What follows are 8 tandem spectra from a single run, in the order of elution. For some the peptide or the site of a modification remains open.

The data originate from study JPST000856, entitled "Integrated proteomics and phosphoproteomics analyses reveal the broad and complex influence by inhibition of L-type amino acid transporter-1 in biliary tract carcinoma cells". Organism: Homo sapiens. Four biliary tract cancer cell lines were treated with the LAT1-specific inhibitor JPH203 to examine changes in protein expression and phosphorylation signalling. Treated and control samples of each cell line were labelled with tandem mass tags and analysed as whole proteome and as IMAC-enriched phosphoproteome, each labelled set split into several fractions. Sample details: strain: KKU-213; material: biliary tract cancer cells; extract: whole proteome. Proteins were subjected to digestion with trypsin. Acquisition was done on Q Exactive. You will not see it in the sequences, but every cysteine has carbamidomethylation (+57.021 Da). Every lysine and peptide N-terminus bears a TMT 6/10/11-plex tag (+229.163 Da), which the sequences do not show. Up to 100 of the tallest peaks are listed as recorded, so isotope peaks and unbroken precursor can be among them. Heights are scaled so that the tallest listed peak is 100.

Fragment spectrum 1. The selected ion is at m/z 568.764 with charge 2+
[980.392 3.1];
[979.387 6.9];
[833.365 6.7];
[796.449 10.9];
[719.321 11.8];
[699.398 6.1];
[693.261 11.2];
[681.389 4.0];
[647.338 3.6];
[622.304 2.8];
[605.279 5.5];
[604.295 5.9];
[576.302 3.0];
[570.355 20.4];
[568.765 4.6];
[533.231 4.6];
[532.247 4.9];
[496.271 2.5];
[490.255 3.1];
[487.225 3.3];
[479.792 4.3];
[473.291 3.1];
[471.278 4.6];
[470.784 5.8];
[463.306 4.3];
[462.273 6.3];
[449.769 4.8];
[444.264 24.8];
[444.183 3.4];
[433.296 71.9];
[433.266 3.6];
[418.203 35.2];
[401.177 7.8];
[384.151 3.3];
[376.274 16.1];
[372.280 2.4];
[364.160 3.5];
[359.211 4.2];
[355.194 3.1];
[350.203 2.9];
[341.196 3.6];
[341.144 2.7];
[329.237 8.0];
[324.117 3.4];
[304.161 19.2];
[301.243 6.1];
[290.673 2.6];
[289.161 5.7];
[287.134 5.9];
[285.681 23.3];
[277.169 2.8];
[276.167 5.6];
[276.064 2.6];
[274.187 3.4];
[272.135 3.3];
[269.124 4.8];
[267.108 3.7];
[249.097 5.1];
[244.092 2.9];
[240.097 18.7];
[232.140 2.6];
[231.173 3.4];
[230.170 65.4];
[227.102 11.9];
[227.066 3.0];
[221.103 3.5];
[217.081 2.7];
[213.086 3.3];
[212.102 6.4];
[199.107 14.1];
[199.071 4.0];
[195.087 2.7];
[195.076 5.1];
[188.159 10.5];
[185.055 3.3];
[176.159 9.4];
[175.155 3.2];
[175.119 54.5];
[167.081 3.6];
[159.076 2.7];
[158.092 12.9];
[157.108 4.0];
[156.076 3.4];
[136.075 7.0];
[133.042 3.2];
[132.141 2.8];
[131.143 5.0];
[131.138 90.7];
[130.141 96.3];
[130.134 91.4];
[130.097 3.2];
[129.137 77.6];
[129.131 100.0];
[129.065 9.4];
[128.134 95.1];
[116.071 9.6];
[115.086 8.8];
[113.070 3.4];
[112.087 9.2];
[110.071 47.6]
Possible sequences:
1) VDCN(+0.98)NER [firm]
Mods: deamidation on N4
Fragment assignments: 112.087: R-NH3 immonium; 128.134: reporter; 129.131: reporter; 129.137: reporter; 130.134: reporter; 130.141: reporter; 131.138: reporter; 131.143: reporter; 132.141: reporter 13C; 133.042: C(cam) immonium; 157.108: y1-H2O; 158.092: y1-NH3; 175.119: y1; 230.170: intact tag; 231.173: intact tag 13C; 287.134: y2-NH3; 301.243: a1; 304.161: y2; 329.237: b1; 401.177: y3-NH3; 418.203: y3; 444.264: b2; 533.231: y4; 568.765: prec^2; 576.302: a3; 604.295: b3; 693.261: y5; 719.321: b4; 833.365: b5

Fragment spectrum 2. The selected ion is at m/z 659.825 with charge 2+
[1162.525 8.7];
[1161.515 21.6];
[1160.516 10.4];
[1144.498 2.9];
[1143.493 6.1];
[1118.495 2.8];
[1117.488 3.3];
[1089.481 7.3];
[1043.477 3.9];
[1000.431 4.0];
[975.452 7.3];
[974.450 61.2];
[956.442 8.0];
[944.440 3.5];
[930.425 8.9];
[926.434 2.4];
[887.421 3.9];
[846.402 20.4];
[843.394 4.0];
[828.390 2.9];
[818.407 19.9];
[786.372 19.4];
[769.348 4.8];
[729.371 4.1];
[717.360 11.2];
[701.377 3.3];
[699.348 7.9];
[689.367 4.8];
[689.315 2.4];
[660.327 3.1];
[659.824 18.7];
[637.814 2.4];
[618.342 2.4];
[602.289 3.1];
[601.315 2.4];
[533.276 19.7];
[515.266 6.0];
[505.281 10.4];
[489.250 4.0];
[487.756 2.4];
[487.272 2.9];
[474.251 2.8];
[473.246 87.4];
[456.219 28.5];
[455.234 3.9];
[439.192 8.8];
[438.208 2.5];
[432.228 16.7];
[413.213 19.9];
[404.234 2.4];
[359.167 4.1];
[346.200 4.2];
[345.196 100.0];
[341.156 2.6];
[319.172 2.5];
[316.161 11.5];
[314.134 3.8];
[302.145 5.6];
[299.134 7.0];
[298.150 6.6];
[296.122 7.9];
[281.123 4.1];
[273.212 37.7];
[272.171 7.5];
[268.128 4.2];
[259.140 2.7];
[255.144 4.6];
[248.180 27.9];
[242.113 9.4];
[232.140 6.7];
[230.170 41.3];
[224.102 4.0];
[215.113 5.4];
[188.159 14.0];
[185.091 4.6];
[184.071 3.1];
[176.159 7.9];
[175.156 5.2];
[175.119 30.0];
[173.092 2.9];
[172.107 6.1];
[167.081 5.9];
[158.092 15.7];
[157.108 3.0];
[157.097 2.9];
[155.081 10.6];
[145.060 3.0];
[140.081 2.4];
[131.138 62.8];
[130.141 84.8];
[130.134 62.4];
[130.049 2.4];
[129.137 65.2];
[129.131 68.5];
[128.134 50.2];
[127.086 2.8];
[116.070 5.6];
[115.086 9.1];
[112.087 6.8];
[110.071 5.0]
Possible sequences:
1) N(+0.98)STPSEPGSGR [firm]
Mods: deamidation on N1
Fragment assignments: 112.087: R-NH3 immonium; 127.086: int PG-CO; 128.134: reporter; 129.131: reporter; 129.137: reporter; 130.134: reporter; 130.141: reporter; 131.138: reporter; 145.060: int GS; 155.081: int PG; 157.097: int PS-CO; 157.108: y1-H2O; 158.092: y1-NH3; 167.081: int PS-H2O; 175.119: y1; 185.091: int PS; 215.113: y2-NH3; 224.102: int PGS-H2O; 230.170: intact tag; 232.140: y2; 242.113: int PGS; 296.122: int PSE-H2O; 299.134: int PGSG; 302.145: y3-NH3; 314.134: int PSE; 319.172: y3; 345.196: b1; 346.200: b1 13C; 359.167: y4-NH3; 404.234: a2; 432.228: b2; 455.234: y5-H2O; 456.219: y5-NH3; 473.246: y5; 474.251: y5 13C; 505.281: a3; 515.266: b3-H2O; 533.276: b3; 602.289: y6; 659.824: prec^2; 660.327: prec^2 13C; 689.315: y7; 689.367: a5; 699.348: b5-H2O; 717.360: b5; 769.348: y8-NH3; 786.372: y8; 818.407: a6; 828.390: b6-H2O; 846.402: b6; 887.421: y9; 926.434: b7-NH3; 956.442: y10-H2O; 974.450: y10; 975.452: y10 13C

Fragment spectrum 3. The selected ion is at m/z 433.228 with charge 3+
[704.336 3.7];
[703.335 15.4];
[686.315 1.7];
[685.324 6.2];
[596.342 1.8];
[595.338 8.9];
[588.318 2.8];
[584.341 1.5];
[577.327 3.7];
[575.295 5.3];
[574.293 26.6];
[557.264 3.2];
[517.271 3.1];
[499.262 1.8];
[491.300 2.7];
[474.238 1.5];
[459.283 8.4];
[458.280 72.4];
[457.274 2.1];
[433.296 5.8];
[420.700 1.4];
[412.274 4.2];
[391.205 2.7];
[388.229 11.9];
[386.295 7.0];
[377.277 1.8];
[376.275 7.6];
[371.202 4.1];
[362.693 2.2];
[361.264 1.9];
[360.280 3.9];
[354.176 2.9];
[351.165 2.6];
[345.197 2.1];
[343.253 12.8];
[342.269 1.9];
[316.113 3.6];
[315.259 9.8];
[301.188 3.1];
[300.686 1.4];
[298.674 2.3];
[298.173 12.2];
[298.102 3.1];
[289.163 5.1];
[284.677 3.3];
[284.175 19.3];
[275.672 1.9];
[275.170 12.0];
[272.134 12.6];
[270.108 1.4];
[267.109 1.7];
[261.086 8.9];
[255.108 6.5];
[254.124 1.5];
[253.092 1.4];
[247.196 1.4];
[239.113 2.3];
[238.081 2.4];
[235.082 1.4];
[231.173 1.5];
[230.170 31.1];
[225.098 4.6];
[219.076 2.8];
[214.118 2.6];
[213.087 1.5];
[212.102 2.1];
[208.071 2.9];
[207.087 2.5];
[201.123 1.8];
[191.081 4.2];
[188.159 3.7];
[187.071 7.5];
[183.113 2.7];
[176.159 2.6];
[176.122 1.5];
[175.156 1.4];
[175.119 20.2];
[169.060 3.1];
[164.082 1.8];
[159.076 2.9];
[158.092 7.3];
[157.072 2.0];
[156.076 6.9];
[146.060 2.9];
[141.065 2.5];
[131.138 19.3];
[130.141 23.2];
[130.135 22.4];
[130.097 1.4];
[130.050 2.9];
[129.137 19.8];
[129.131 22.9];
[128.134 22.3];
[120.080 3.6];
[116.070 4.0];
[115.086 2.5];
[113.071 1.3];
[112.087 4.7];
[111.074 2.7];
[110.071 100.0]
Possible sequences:
1) IN(+0.98)HEGEVNR [firm]
Mods: deamidation on N2
Fragment assignments: 110.071: H immonium; 111.074: H immonium 13C; 112.087: R-NH3 immonium; 128.134: reporter; 129.131: reporter; 129.137: reporter; 130.135: reporter; 130.141: reporter; 131.138: reporter; 158.092: y1-NH3; 159.076: int EG-CO; 169.060: int EG-H2O; 175.119: y1; 176.122: y1 13C; 187.071: int EG; 214.118: int VN; 225.098: int N(+0.98)H-CO; 230.170: intact tag; 231.173: intact tag 13C; 239.113: int HE-CO; 253.092: int N(+0.98)H; 267.109: int HE; 272.134: y2-NH3; 289.163: y2; 298.102: int EGE-H2O; 298.173: b3^2; 298.674: b3^2 13C; 315.259: a1; 316.113: int EGE; 343.253: b1; 362.693: b4^2; 371.202: y3-NH3; 388.229: y3; 391.205: b5^2; 420.700: y7^2; 458.280: b2; 459.283: b2 13C; 499.262: y4-H2O; 517.271: y4; 557.264: y5-NH3; 574.293: y5; 575.295: y5 13C; 577.327: b3-H2O; 595.338: b3; 596.342: b3 13C; 685.324: y6-H2O; 686.315: y6-NH3; 703.335: y6; 704.336: y6 13C

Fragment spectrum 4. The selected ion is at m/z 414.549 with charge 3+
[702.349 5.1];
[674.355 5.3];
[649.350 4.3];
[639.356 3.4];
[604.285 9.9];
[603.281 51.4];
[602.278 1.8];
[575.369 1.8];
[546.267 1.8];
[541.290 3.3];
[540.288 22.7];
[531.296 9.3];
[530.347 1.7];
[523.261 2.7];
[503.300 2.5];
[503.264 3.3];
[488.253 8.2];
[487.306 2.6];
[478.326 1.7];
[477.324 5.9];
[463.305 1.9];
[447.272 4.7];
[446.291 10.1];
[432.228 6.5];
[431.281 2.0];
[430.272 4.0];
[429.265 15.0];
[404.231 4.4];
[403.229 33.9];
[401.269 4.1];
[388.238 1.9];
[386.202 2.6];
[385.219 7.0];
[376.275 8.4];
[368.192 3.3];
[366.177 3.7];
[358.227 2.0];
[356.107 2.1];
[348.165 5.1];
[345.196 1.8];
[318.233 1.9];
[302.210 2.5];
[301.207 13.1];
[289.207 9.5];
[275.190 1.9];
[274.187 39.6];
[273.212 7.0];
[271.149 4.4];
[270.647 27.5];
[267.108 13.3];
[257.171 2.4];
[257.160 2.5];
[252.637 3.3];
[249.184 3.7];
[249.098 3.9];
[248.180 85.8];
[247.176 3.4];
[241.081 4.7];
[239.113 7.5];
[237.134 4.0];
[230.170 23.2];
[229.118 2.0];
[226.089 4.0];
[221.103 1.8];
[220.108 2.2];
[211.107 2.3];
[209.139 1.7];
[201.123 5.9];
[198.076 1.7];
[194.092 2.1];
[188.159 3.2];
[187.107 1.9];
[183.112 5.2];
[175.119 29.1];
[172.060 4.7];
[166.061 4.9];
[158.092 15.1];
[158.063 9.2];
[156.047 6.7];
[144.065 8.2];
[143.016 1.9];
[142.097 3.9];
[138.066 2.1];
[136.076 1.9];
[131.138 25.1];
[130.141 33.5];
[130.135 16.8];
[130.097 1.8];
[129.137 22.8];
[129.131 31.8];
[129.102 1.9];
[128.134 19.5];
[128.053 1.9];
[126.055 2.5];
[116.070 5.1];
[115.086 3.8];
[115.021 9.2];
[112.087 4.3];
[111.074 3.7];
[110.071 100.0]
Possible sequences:
1) DQ(+0.98)EVHEVR [fair]
Fragment assignments: 110.071: H immonium; 111.074: H immonium 13C; 112.087: R-NH3 immonium; 128.134: reporter; 129.131: reporter; 129.137: reporter; 130.135: reporter; 130.141: reporter; 131.138: reporter; 158.092: y1-NH3; 175.119: y1; 201.123: int EV-CO; 209.139: int VH-CO; 211.107: int EV-H2O; 229.118: int EV; 230.170: intact tag; 237.134: int VH; 239.113: int HE-CO; 249.098: int HE-H2O; 257.160: y2-NH3; 267.108: int HE; 270.647: y4^2; 271.149: y4^2 13C; 274.187: y2; 275.190: y2 13C; 345.196: b1; 348.165: int EVH-H2O; 366.177: int EVH; 385.219: y3-H2O; 386.202: y3-NH3; 403.229: y3; 404.231: y3 13C; 523.261: y4-NH3; 540.288: y4; 541.290: y4 13C; 603.281: b3; 604.285: b3 13C; 639.356: y5; 674.355: a4; 702.349: b4

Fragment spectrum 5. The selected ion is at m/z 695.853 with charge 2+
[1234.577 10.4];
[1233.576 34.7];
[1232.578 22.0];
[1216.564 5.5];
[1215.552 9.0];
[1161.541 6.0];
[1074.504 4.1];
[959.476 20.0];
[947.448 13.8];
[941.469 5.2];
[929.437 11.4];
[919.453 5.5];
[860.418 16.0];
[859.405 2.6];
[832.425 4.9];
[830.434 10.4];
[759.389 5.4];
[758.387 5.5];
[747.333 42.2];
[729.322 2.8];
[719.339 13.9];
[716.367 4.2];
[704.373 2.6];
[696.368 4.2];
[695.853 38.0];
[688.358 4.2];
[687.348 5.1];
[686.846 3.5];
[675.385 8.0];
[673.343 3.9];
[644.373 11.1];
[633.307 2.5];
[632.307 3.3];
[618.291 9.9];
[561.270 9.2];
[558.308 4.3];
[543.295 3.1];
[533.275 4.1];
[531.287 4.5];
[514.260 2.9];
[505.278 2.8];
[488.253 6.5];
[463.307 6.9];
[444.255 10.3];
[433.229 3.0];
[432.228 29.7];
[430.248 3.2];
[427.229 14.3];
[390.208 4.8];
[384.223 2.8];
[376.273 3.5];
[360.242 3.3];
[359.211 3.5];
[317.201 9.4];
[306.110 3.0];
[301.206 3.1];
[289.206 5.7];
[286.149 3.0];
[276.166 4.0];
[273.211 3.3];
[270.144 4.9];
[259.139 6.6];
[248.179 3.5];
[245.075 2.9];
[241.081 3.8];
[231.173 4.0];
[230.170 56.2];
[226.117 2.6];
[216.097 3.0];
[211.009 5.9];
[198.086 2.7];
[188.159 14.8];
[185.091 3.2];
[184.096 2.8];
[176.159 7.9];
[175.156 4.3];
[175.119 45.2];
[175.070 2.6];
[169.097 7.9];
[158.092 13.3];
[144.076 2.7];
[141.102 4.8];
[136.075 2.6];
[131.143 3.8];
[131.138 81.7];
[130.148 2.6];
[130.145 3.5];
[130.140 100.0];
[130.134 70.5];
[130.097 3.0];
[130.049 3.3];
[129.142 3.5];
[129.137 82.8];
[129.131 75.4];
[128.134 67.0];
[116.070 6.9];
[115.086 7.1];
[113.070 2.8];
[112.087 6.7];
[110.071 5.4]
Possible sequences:
1) SDEGQ(+0.98)LSPATR [firm]
Mods: deamidation on Q5
Fragment assignments: 112.087: R-NH3 immonium; 128.134: reporter; 129.131: reporter; 129.137: reporter; 129.142: reporter; 130.134: reporter; 130.140: reporter; 130.145: reporter; 130.148: reporter; 131.138: reporter; 131.143: reporter; 141.102: int PA-CO; 158.092: y1-NH3; 169.097: int PA; 175.119: y1; 185.091: int SP; 230.170: intact tag; 231.173: intact tag 13C; 245.075: int DE; 259.139: y2-NH3; 270.144: int PAT; 276.166: y2; 289.206: a1; 317.201: b1; 427.229: y4-NH3; 432.228: b2; 433.229: b2 13C; 444.255: y4; 514.260: y5-NH3; 531.287: y5; 533.275: a3; 561.270: b3; 618.291: b4; 644.373: y6; 686.846: prec-H2O^2; 687.348: prec-H2O^2 13C; 695.853: prec^2; 719.339: a5; 729.322: b5-H2O; 747.333: b5; 830.434: y8; 832.425: a6; 860.418: b6; 919.453: a7; 929.437: b7-H2O; 941.469: y9-H2O; 947.448: b7; 959.476: y9; 1074.504: y10

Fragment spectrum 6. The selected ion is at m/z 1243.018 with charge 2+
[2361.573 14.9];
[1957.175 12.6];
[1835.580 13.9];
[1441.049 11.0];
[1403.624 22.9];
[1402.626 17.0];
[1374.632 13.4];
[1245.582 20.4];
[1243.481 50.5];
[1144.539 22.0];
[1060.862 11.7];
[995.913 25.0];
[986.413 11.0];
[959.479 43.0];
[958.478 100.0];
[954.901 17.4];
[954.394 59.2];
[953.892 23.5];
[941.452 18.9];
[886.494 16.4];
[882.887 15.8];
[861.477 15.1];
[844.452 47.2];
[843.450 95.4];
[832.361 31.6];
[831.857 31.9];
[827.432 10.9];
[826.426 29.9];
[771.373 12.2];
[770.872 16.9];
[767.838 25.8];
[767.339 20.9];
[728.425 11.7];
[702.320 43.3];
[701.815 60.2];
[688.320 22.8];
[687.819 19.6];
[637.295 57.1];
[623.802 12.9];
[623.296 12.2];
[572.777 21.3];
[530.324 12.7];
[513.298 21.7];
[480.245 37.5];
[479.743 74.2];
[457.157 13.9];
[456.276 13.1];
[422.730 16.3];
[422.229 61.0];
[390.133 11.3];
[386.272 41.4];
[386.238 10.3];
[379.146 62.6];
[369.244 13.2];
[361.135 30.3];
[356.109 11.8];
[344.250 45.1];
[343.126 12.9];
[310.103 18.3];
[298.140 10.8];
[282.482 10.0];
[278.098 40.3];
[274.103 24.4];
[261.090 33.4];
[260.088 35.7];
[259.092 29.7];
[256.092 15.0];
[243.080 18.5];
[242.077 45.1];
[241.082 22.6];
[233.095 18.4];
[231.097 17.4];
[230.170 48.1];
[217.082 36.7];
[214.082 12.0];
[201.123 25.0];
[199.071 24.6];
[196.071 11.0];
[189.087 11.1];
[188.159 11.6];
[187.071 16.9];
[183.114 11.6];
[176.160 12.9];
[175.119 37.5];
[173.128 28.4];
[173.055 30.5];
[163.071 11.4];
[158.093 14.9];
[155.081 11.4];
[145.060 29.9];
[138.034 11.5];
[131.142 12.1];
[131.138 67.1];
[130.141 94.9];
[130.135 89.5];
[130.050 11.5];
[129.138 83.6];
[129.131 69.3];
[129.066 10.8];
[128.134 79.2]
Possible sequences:
1) RSGPTDDGEEEMEEDTVTN(+0.98)GS [good]
Mods: deamidation on N19
Fragment assignments: 128.134: reporter; 129.131: reporter; 129.138: reporter; 130.135: reporter; 130.141: reporter; 131.138: reporter; 131.142: reporter; 145.060: y2-H2O; 163.071: y2; 230.170: intact tag; 256.092: int TN(+0.98)G-H2O; 260.088: y3-H2O; 274.103: int TN(+0.98)G; 278.098: y3; 361.135: y4-H2O; 379.146: y4; 386.272: b1; 390.133: int EEM; 456.276: b2-NH3; 513.298: b3-NH3; 530.324: b3; 637.295: b10^2; 701.815: b11^2; 702.320: b11^2 13C; 728.425: b5; 767.339: b12^2; 767.838: b12^2 13C; 826.426: b6-NH3; 827.432: b6-NH3 13C; 831.857: b13^2; 832.361: b13^2 13C; 843.450: b6; 844.452: b6 13C; 941.452: b7-NH3; 953.892: b15^2; 958.478: b7; 959.479: b7 13C; 1144.539: b9; 1374.632: a11; 1402.626: b11; 1403.624: b11 13C

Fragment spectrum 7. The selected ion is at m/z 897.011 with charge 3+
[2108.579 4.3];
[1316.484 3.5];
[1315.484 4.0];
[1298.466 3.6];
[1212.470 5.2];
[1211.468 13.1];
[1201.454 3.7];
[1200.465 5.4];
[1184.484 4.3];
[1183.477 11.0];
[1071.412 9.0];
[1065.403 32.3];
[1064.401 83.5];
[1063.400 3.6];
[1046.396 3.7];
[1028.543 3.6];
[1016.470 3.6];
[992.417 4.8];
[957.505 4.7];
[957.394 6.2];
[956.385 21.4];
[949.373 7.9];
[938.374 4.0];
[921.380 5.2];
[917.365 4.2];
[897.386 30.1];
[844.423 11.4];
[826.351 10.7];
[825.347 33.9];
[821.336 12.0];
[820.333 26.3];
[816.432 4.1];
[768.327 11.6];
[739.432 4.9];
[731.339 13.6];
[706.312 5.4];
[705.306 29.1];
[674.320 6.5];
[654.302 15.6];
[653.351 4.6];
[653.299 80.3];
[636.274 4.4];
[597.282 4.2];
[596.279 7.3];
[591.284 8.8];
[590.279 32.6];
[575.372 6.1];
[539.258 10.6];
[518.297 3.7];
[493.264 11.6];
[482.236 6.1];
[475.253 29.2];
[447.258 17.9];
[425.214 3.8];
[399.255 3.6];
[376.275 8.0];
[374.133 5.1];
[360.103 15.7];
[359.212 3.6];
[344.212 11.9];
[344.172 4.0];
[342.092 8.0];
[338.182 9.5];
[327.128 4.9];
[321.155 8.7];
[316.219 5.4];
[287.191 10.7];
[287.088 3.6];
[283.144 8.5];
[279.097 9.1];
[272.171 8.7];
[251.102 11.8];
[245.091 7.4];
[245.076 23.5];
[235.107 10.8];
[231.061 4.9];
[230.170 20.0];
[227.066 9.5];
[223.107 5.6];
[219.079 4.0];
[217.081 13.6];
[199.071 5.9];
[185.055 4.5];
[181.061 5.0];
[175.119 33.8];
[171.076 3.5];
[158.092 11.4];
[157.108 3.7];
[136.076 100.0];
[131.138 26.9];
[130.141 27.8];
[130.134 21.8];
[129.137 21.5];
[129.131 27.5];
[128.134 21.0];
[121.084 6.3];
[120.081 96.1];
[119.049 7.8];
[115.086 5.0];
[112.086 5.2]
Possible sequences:
1) GGMN(+0.98)DDEDFYDEDMGDGGGGSYR [firm]
Mods: deamidation on N4
Fragment assignments: 112.086: R-NH3 immonium; 120.081: F immonium; 121.084: F immonium 13C; 128.134: reporter; 129.131: reporter; 129.137: reporter; 130.134: reporter; 130.141: reporter; 131.138: reporter; 136.076: Y immonium; 157.108: y1-H2O; 158.092: y1-NH3; 175.119: y1; 217.081: int DE-CO; 223.107: int SY-CO; 227.066: int DE-H2O; 230.170: intact tag; 231.061: int N(+0.98)D; 245.076: int DE; 251.102: int SY; 279.097: int YD; 287.191: b1; 316.219: a2; 321.155: y2-NH3; 338.182: y2; 342.092: int DDE-H2O; 344.212: b2; 360.103: int DDE; 425.214: y3; 447.258: a3; 475.253: b3; 482.236: y4; 539.258: y5; 590.279: b4; 591.284: b4 13C; 596.279: y6; 597.282: y6 13C; 636.274: y7-NH3; 653.299: y7; 654.302: y7 13C; 705.306: b5; 706.312: b5 13C; 768.327: y8; 820.333: b6; 821.336: b6 13C; 825.347: y9; 826.351: y9 13C; 921.380: a7; 938.374: y10-H2O; 949.373: b7; 956.385: y10; 957.394: y10 13C; 1046.396: b8-H2O; 1064.401: b8; 1065.403: b8 13C; 1071.412: y11; 1183.477: a9; 1184.484: a9 13C; 1200.465: y12; 1211.468: b9; 1212.470: b9 13C; 1298.466: y13-NH3; 1315.484: y13; 1316.484: y13 13C

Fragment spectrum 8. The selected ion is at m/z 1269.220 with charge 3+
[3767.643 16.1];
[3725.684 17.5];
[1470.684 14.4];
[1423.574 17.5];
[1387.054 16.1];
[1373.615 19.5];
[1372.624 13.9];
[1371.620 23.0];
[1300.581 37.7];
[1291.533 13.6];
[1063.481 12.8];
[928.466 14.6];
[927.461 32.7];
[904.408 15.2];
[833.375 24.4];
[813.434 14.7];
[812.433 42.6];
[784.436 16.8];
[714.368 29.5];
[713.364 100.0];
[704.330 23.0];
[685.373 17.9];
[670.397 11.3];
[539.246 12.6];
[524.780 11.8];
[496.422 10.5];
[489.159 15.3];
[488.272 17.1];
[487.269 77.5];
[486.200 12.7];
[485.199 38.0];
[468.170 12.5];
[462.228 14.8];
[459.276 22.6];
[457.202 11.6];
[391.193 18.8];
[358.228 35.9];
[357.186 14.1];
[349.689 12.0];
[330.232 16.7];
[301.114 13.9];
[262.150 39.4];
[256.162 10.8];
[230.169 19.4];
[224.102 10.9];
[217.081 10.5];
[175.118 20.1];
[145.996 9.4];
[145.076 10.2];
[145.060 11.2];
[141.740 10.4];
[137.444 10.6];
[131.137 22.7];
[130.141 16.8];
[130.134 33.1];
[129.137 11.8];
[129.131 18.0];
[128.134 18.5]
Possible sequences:
1) QEPEVN(+0.98)GGSGDAVPSGNEVSENMEEEAENQAESR [good]
Mods: deamidation on N6
Fragment assignments: 128.134: reporter; 129.131: reporter; 129.137: reporter; 130.134: reporter; 130.141: reporter; 131.137: reporter; 145.060: int GS; 175.118: y1; 217.081: int SE; 230.169: intact tag; 262.150: y2; 301.114: int GNE; 330.232: a1; 358.228: b1; 391.193: y3; 459.276: a2; 462.228: y4; 485.199: int PSGNE; 486.200: int PSGNE 13C; 487.269: b2; 488.272: b2 13C; 685.373: a4; 704.330: y6; 713.364: b4; 714.368: b4 13C; 784.436: a5; 812.433: b5; 813.434: b5 13C; 833.375: y7; 904.408: y8; 927.461: b6; 928.466: b6 13C; 1291.533: y11; 1300.581: b11; 1371.620: b12; 1372.624: b12 13C; 1470.684: b13